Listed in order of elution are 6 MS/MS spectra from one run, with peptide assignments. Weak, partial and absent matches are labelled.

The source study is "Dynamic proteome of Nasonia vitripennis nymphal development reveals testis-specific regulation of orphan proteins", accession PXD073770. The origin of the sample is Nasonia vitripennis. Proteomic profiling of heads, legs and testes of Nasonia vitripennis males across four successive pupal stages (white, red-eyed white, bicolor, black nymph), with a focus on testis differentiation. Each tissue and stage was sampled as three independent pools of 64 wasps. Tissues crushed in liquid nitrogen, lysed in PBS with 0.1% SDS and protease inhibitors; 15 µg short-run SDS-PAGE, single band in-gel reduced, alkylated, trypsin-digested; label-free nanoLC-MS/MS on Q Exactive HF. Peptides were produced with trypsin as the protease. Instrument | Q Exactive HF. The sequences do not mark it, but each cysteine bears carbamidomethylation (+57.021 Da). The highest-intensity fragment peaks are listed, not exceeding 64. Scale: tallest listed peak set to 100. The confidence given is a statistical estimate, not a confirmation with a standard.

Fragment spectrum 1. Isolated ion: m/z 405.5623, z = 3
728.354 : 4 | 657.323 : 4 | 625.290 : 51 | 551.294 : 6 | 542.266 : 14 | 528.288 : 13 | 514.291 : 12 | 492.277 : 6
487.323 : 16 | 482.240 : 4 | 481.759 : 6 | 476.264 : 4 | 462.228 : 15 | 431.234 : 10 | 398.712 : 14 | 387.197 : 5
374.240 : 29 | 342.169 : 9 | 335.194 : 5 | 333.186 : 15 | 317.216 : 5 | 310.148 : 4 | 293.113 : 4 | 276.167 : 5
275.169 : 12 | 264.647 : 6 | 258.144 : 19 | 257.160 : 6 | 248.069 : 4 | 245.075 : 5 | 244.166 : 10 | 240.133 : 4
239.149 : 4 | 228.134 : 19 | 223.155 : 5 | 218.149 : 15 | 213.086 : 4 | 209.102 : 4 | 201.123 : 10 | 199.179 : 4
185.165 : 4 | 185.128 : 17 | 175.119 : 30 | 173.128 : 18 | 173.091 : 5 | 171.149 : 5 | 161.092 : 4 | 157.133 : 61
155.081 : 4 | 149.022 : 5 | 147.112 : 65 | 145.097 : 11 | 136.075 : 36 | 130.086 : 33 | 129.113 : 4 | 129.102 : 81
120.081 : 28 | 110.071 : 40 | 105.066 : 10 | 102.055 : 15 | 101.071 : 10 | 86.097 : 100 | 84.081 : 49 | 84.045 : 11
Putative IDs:
  LKDEGNALVQK, 0.90
Modified residues: none
Observed mass: 1213.665 Da
Explained peaks:
mz,ion
84.045,imm E-H2O
84.081,imm K-NH3
86.097,imm L/I
101.071,imm Q
102.055,imm E
129.102,y1-H2O
130.086,y1-NH3
147.112,y1
244.166,y4++
257.160,y2-H2O
258.144,y2-NH3
275.169,y2
374.240,y3
487.323,y4
551.294,y10++
657.323,b6
728.354,b7

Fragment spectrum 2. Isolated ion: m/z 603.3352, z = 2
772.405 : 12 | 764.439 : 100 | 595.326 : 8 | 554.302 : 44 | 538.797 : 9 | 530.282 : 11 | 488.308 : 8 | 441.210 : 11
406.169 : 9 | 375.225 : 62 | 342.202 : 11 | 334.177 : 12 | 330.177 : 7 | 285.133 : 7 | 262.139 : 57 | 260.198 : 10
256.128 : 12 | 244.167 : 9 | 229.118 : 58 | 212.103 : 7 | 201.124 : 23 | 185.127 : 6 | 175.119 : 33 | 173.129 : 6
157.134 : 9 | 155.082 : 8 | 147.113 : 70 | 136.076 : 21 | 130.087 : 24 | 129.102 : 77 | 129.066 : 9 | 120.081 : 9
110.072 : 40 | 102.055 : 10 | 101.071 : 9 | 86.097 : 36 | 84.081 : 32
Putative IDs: none found
Observed mass: 1204.656 Da

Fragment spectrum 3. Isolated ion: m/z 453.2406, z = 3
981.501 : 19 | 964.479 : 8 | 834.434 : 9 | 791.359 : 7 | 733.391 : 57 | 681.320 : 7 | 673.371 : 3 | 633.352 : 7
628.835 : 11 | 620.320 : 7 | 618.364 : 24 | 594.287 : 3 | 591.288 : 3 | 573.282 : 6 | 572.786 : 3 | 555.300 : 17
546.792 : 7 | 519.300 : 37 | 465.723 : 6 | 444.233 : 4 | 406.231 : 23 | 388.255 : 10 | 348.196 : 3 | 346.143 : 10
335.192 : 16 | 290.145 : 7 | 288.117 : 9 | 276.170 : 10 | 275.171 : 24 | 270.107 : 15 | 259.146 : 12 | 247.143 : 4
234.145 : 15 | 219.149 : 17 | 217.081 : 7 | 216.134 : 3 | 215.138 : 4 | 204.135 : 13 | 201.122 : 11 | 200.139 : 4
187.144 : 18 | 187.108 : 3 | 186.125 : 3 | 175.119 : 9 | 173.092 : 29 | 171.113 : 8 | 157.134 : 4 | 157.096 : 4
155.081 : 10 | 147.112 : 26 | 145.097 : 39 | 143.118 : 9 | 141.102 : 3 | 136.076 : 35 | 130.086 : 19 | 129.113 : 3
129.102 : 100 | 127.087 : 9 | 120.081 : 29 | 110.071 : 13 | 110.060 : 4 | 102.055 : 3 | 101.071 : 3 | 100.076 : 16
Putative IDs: no confident match
Observed mass: 1356.700 Da

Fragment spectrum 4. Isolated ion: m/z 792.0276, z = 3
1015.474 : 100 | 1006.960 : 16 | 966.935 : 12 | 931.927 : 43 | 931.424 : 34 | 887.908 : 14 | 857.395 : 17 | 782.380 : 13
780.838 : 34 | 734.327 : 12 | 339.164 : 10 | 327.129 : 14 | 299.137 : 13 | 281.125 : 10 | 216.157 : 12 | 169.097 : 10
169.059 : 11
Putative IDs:
  EGGTPASTISSSEDSSVNHQVER, 0.90
Modified residues: none
Observed mass: 2373.061 Da
Explained peaks:
mz,ion
169.059,b2-H2O
169.097,internal PA
327.129,b4-H2O
780.838,y14++
782.380,y6
887.908,y16++
931.424,y17++
931.927,y17++ isotope
966.935,y18++
1006.960,y19-NH3++
1015.474,y19++

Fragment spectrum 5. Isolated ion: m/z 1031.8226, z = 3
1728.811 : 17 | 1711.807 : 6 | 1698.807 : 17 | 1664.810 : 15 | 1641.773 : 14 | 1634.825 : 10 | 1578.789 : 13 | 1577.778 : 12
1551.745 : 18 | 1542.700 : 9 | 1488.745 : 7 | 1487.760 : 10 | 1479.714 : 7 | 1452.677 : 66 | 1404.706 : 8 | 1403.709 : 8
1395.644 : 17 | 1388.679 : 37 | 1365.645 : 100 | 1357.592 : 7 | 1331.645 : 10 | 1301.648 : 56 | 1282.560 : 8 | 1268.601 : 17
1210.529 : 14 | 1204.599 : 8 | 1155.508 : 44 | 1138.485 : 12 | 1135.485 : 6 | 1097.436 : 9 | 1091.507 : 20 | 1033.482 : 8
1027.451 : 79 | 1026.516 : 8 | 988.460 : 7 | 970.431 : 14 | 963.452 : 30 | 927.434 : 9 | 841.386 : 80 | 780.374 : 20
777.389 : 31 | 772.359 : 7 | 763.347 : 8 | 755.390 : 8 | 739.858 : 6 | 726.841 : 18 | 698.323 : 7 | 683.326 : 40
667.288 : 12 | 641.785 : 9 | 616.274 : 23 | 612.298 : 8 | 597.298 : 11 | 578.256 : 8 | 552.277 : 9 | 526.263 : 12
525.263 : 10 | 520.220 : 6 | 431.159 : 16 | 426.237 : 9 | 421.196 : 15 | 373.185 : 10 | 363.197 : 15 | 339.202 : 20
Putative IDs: none found
Observed mass: 3092.446 Da

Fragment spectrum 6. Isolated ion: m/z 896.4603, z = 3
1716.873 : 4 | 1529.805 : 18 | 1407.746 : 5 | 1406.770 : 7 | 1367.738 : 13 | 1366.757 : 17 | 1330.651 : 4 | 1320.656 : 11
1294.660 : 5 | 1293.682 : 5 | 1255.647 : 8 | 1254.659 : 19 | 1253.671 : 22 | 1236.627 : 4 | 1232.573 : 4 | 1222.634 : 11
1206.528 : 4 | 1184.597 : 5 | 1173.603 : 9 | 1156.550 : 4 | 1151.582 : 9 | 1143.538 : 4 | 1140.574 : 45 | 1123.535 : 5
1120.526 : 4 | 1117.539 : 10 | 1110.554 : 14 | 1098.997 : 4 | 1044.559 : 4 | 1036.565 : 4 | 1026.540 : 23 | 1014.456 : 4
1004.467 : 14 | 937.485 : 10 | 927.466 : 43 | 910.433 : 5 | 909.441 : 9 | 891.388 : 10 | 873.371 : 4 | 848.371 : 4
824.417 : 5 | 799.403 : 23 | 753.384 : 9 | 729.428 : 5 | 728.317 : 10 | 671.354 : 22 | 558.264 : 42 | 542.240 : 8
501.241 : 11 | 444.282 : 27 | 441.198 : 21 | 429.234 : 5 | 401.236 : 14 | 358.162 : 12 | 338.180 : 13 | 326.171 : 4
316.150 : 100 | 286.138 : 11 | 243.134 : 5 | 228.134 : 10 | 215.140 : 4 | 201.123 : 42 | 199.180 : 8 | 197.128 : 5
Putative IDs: none found
Observed mass: 2686.359 Da